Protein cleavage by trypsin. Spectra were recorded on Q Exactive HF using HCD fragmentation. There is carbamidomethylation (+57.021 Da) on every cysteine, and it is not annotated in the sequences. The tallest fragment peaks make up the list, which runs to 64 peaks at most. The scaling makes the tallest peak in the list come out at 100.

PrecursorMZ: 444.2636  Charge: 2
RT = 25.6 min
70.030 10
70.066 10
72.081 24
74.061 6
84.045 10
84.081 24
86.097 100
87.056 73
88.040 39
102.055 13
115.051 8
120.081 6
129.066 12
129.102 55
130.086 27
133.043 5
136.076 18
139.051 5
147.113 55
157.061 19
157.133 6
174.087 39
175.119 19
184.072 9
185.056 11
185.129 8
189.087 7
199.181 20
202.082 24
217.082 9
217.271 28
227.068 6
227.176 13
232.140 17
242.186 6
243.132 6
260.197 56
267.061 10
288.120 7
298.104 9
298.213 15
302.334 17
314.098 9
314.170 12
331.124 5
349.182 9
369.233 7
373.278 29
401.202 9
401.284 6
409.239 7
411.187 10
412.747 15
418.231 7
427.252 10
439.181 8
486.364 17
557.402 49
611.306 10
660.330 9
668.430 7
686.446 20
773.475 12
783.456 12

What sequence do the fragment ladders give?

From precursor m/z 444.2636 and charge 2+, the neutral mass comes to 886.513 Da.

y ladder (C-terminus first), start = water + proton (19.018):
y1 147.113: +128.095 = K
y2 260.197: +113.084 = L/I
y3 373.278: +113.081 = L/I
y4 486.364: +113.086 = L/I
y5 557.402: +71.038 = A
y6 686.446: +129.044 = E
y7 773.475: +87.029 = S
From the final y ion to the whole peptide (MH+): 114.04 = N

The b series goes from the N-terminus, and its starting value is a proton (1.007):
b2 202.082: +201.075 = a gap (could be N + S, in either order)
b3 331.124: +129.042 = E

Assigned peptide NSEALILK, theoretical mass 886.512 Da. The steps do not tell L from I, so the letters chosen there are not shown by the ladders.

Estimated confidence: confident
Fragment matches:
84.045	imm. E-H2O
84.081	imm. K-NH3
86.097	imm. L/I
87.056	a(1)
102.055	imm. E
129.102	y(1)-H2O
130.086	y(1)-NH3
147.113	y(1)
157.133	internal AL-CO
174.087	a(2)
184.072	b(2)-H2O
185.056	b(2)-NH3
185.129	internal AL
189.087	internal SE-CO
199.181	internal LI-CO
202.082	b(2)
217.082	internal SE
227.176	internal LI
242.186	y(2)-H2O
260.197	y(2)
288.120	internal SEA
298.213	internal ALI
314.098	b(3)-NH3
314.170	internal EAL
331.124	b(3)
373.278	y(3)
401.202	internal SEAL
427.252	internal EALI
486.364	y(4)
557.402	y(5)
611.306	b(6)-NH3
668.430	y(6)-H2O
686.446	y(6)
773.475	y(7)